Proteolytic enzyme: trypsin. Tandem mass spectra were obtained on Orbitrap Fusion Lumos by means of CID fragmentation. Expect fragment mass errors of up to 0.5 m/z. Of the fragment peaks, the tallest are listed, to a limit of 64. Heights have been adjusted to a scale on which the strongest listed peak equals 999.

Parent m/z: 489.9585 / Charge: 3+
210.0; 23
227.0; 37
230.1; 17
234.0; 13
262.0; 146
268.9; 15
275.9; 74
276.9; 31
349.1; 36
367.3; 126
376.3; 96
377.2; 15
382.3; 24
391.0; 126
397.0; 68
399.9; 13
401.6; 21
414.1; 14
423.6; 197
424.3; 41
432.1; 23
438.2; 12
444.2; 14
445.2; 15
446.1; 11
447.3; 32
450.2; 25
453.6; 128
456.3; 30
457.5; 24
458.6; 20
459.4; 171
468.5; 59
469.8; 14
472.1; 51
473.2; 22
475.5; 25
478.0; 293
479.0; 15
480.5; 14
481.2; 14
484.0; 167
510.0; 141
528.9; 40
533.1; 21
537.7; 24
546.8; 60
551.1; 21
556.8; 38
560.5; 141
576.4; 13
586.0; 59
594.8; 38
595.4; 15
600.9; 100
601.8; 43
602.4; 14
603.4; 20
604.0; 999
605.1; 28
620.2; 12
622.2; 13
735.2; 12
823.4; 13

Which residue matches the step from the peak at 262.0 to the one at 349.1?
The separation is 87.1, consistent with serine (S) at residue mass 87.0.

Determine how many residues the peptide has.
It has 9 residues.

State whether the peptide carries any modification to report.
Yes, the peptide is modified: carbamidomethylation on C2, a TMT 6/10/11-plex tag on K8 and a TMT 6/10/11-plex tag on K9.

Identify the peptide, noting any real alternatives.
TC[+57.0215]STTALK[+229.1629]K[+229.1629]
Probability: 0.99
Other contenders: nothing close

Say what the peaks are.
262.0: b(2)+
349.1: b(3)+
367.3: y(2)++
376.3: y(1)+
377.2: y(1)+ isotope
432.1: b(4)-H2O+
450.2: b(4)+
459.4: y(4)++
484.0: prec-H2O+++
510.0: y(5)++
546.8: b(8)++
551.1: b(5)+
560.5: y(6)++
604.0: y(7)++

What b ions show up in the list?
b2, b3, b4, b5 and b8.

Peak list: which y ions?
y1, y2, y4, y5, y6 and y7.

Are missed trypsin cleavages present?
Yes: after K8 (1 in all).

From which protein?
Heterochromatin protein 1-binding protein 3 (HP1BP3, Q5SSJ5), residues 358 to 366.